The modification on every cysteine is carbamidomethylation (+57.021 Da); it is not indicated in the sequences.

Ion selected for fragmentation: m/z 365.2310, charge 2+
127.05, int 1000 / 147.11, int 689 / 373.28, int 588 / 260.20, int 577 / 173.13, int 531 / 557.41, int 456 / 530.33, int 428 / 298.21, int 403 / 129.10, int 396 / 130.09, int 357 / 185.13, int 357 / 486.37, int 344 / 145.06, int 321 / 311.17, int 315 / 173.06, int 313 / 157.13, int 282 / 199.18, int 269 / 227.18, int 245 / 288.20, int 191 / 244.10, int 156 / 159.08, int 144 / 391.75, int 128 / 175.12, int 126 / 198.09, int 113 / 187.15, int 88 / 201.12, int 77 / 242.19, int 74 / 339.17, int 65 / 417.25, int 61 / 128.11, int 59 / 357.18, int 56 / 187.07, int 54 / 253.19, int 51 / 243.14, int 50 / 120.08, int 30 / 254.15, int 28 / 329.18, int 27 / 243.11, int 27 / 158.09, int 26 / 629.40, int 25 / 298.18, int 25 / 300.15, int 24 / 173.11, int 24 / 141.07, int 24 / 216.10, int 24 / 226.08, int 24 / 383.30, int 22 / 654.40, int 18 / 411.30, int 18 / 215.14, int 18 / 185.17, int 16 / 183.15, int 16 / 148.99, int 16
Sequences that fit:
  GDAILLK [99%]
Formula: C33H60N8O10; Monoisotopic mass: 728.4432 Da; Error: +5.8 ppm; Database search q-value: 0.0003; From protein: Indole glucosinolate O-methyltransferase 5 (IGMT5, Q9SRD4); Precursor neutral mass: 728.447 Da; Residues the ladder does not order: G1-D2
Peak annotations: 129.10 is y1-H2O, 130.09 is y1-NH3, 145.06 is a2, 147.11 is y1, 157.13 is int(AI-CO), 159.08 is int(DA-CO), 173.06 is b2, 185.13 is int(AI), 187.07 is int(DA), 199.18 is int(IL-CO), 216.10 is a3, 226.08 is b3-H2O, 227.18 is int(IL), 242.19 is y2-H2O, 244.10 is b3, 260.20 is y2, 298.21 is int(AIL), 300.15 is int(DAI), 329.18 is a4, 339.17 is b4-H2O, 357.18 is b4, 373.28 is y3, 411.30 is int(AILL), 486.37 is y4, 557.41 is y5

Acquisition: Species sampled: Arabidopsis thaliana. Experimental condition: strain: Col-0; genotype: wild type; material: seedlings (cotyledons); treatment: lincomycin; time: 6 days after sowing; extract: soluble protein fraction. The proteins underwent trypsin digestion. The mass spectrometer used for acquisition was Q Exactive.